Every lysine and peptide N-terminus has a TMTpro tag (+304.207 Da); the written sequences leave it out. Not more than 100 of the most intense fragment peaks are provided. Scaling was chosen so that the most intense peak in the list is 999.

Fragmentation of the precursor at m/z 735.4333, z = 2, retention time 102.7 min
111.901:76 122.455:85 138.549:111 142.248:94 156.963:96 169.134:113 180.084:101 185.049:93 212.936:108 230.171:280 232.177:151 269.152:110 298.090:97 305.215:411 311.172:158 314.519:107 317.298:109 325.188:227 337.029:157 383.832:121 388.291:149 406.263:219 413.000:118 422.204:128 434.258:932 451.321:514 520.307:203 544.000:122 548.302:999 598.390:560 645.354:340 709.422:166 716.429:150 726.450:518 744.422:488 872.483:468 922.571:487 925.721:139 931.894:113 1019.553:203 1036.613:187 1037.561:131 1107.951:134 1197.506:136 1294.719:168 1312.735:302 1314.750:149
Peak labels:
451.321: y1
598.390: y2
726.450: y3
922.571: y5
1036.613: y6
434.258: b1
548.302: b2
645.354: b3
744.422: b4
872.483: b5
1019.553: b6
709.422: y3-NH3
406.263: a1
520.307: a2
716.429: a4
311.172: int(NPV)
325.188: int(PVQ)
305.215: cleaved tag
Putative peptide: ENPVQFK
How sure: high, 99%
Mods: only the fixed ones | Precursor mass error: -1.0 ppm | Share of listed intensity explained: 66% | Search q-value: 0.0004 | Source protein: Ezrin (Ezr, P26040) | Protein positions: 73-79 | Organism: Mus musculus

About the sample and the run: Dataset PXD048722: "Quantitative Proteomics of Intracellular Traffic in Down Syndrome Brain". The sample derives from Mus musculus. Experimental condition: strain: Ts65Dn x B6C3F1 offspring; material: cerebral cortex synaptic fraction; extract: Triton-insoluble synaptic fraction. The enzyme used for digestion was trypsin. Instrument used: Orbitrap Fusion.